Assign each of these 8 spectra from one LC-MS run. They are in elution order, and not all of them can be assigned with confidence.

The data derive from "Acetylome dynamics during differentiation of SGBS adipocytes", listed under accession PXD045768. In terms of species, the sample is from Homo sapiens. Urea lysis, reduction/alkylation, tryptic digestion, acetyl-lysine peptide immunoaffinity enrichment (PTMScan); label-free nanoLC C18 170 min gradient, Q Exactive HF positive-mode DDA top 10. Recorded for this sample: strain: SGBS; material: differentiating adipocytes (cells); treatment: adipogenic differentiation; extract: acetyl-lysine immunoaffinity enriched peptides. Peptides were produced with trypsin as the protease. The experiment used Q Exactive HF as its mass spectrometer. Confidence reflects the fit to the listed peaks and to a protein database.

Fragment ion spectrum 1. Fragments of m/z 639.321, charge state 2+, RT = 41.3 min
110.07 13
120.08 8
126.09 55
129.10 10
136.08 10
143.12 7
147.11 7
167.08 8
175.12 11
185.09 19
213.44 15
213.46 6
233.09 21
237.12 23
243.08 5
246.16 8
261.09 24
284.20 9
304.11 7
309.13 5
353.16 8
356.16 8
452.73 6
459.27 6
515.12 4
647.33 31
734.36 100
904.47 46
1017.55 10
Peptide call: EMIK[Acetyl]SGMNVAR
Certainty: almost certain, 99%
Next best: n/a
Peak annotations: 175.12: y1+, 246.16: y2+, 459.27: y4+, 647.33: y6+, 734.36: y7+, 904.47: y8+, 452.73: y8++, 1017.55: y9+, 261.09: b2+, 243.08: b2-H2O+, 356.16: b3-H2O+, 233.09: a2+, 284.20: int(IK[Acetyl]), 126.09: imm(K(ac)-NH3), 143.12: imm(K(ac))

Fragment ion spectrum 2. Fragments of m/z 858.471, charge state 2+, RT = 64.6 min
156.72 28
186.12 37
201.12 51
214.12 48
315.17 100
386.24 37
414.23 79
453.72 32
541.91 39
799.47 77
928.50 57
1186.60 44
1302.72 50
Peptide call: TVNVVQFEPSK[Acetyl]GAIGK
Certainty: more likely than not, 70%
Next best: TVNVVQFEPSKGAIGK[Acetyl], less likely, 15%
Peak annotations (top candidate): 799.47: y8+, 928.50: y9+, 201.12: b2+, 315.17: b3+, 414.23: b4+, 186.12: y2-H2O+, 1186.60: y11-NH3+, 386.24: a4+, 214.12: int(VN)

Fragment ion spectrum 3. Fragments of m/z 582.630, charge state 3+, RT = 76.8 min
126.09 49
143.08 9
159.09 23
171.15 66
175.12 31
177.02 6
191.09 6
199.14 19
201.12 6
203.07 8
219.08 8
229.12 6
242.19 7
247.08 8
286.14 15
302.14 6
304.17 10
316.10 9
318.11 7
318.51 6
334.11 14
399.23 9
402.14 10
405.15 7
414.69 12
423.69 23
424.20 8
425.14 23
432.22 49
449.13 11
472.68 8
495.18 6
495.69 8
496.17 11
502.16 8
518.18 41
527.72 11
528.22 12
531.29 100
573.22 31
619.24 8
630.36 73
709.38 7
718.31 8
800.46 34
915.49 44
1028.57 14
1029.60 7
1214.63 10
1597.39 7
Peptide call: VVDSMDALDK[Acetyl]VVQER
Certainty: almost certain, 99%
Next best: n/a
Peak annotations: 175.12: y1+, 432.22: y3+, 531.29: y4+, 630.36: y5+, 800.46: y6+, 915.49: y7+, 1028.57: y8+, 1214.63: y10+, 199.14: b2+, 718.31: b7+, 171.15: a2+, 191.09: int(SM-CO), 201.12: int(LD-CO), 203.07: int(DS), 219.08: int(SM), 229.12: int(LD), 247.08: int(MD), 286.14: int(DK[Acetyl]), 302.14: int(VDS), 316.10: int(DSM-H2O), 318.11: int(MDA), 334.11: int(DSM), 399.23: int(LDK[Acetyl]), 405.15: int(SMDA), 449.13: int(DSMD), 126.09: imm(K(ac)-NH3)

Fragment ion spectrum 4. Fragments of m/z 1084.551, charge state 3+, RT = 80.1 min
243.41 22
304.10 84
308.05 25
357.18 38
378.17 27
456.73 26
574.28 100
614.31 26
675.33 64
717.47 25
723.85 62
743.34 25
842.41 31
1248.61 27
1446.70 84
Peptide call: M[Oxidation]PGGPK[Acetyl]PGGGPGLSTPGGHPKPPHRGGGEPRGGR
Certainty: less likely, 30%
Next best: M[Oxidation]PGGPKPGGGPGLSTPGGHPK[Acetyl]PPHRGGGEPRGGR, less likely, 25%; none of these, about even, 45%
Peak annotations (top candidate): 842.41: y9+, 1248.61: b14+, 675.33: b15++, 1446.70: b16+, 723.85: b16++

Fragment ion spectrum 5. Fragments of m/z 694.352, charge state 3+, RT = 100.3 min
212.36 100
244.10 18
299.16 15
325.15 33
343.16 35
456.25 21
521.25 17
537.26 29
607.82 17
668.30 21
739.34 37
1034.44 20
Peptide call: ENVLIGDGAGFK[Acetyl]VAMGAFDK
Certainty: highly likely, 90%
Next best: n/a
Peak annotations: 537.26: y5+, 668.30: y6+, 739.34: y7+, 244.10: b2+, 343.16: b3+, 456.25: b4+, 325.15: b3-H2O+

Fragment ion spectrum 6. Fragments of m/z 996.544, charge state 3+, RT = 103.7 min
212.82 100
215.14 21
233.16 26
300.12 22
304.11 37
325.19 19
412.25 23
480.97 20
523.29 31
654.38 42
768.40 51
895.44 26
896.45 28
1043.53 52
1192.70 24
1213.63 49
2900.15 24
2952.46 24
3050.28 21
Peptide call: EIQK[Acetyl]LIKEPAPDSGLLGLFQGQNSLLH
Certainty: about even, 55%
Next best: none of these, about even, 45%
Peak annotations: 768.40: y7+, 896.45: y8+, 1043.53: y9+, 1213.63: y11+, 654.38: b5+, 1192.70: b10+, 523.29: b4-H2O+, 215.14: a2+, 300.12: int(PDS), 412.25: int(IQK[Acetyl])

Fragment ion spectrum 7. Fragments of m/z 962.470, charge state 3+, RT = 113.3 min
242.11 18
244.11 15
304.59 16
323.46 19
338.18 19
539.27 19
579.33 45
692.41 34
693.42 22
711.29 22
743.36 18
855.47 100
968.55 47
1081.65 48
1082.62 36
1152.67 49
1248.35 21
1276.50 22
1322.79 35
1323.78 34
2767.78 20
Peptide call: TADPHDC[Carbamidomethyl]SAYTGWTGIALLYLQLYR
Certainty: highly likely, 90%
Next best: n/a
Peak annotations: 338.18: y2+, 579.33: y4+, 692.41: y5+, 855.47: y6+, 968.55: y7+, 1081.65: y8+, 1152.67: y9+, 1322.79: y11+, 1276.50: b12+, 244.11: int(GW)

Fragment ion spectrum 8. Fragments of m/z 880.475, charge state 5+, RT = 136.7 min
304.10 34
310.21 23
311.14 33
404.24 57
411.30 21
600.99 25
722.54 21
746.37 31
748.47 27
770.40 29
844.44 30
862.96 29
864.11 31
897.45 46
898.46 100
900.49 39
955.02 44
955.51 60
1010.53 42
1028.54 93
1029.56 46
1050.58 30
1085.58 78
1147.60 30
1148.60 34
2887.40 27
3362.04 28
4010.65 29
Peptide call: FYTEDSPGLKVGPVPVLVMSLLFIASVFMLHIWGKYTRS
Certainty: about even, 60%
Next best: none of these, about even, 40%
Peak annotations: 897.45: y7+, 1010.53: y8+, 1147.60: y9+, 862.96: y14++, 898.46: y15++, 955.02: y16++, 1028.54: y17++, 311.14: b2+, 900.49: b17++, 310.21: int(PVL), 1148.60: y9+ M+1